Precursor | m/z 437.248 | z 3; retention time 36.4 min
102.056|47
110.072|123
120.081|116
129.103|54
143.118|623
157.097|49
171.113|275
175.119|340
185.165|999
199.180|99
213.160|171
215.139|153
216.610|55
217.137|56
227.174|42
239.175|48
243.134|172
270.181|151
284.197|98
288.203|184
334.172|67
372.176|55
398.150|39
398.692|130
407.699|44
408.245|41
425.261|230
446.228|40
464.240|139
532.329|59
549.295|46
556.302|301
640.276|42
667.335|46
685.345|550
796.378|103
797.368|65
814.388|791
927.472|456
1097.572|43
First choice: IVGLLEEMHLR
Assignment confidence: 99%
PTMs: none
Elemental formula: C58H100N16O16S
Monoisotopic mass: 1308.7224 Da
Intensity explained: 94%
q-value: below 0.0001
Species: Echinococcus multilocularis
Measured neutral mass: 1308.722 Da
Ion assignments: imm E (102.056), imm H (110.072), int VG-CO (129.103), int GL-CO (143.118), int VG (157.097), int GL (171.113), y1 (175.119), a2 (185.165), int LL-CO (199.180), b2 (213.160), int LE-CO (215.139), int LL (227.174), int LE (243.134), b3 (270.181), int GLL (284.197), y2 (288.203), y5-H2O²⁺ (334.172), int LEE (372.176), int EMH (398.150), y6-H2O²⁺ (398.692), y6²⁺ (407.699), y3 (425.261), y7²⁺ (464.240), y9²⁺ (549.295), y4 (556.302), y5-H2O (667.335), y5 (685.345), y6-H2O (796.378), y6-NH3 (797.368), y6 (814.388), y7 (927.472), y9 (1097.572)

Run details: The origin of the sample is Echinococcus multilocularis. Sample details: material: metacestode vesicle tissue; method: nanoLC C18, Q Exactive, data-dependent label-free. The sample was digested using trypsin. Precursors were fragmented using HCD.